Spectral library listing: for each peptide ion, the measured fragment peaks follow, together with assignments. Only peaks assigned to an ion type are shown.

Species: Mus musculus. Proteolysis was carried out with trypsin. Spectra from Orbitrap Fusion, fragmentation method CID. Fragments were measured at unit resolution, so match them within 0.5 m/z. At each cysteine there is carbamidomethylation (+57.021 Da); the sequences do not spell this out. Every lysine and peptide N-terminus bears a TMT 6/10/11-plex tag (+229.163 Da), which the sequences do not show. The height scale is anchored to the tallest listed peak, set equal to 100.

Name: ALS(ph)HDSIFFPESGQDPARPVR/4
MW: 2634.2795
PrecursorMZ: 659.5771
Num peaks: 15
348.31 4 y6++
368.06 4 b5-H3PO4++
411.89 4 b6-H3PO4++
468.21 3 b7-H3PO4++
508.45 12 b7-H2O++
517.37 3 b7++
541.99 11 y10++ or b8-H3PO4++
590.99 10 b8++
615.42 8 b9-H3PO4++
635.54 100 precursor-H3PO4++++
695.45 8 y6+
696.47 4 y6+ M+1
728.80 19 y13++ or b11-H3PO4++
801.81 10 y14++
858.51 3 y15++
Match probability: 0.95

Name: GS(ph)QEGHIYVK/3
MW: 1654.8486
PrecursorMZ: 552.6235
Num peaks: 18
404.26 13 b6-H3PO4++
453.42 34 b6++
460.78 6 b7-H3PO4++
473.41 7 y6++
475.34 10 y2+
476.37 3 y2+ M+1
509.83 21 b7++
520.10 100 precursor-H3PO4+++
591.72 9 b9-H3PO4++ or b8++
602.06 2 y8++
613.30 2 b4-H3PO4+
638.46 32 y3+
639.45 7 y3+ M+1
640.70 4 b9++
711.28 3 b4+
751.46 9 y4+
752.47 4 y4+ M+1
905.36 2 b6+
Match probability: 0.99

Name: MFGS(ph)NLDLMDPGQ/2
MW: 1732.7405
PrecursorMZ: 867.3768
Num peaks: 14
301.23 16 y3+
416.36 32 y4+
660.39 7 y6+
775.50 6 y7+
818.64 11 precursor-H3PO4++
846.32 6 b5+
858.26 11 precursor-H2O++
959.56 6 b6+
1074.48 8 b7+
1187.46 15 b8+
1318.58 77 b9+
1335.59 8 b10-H3PO4+
1433.55 100 b10+
1434.65 13 b10+ M+1
Match probability: 0.99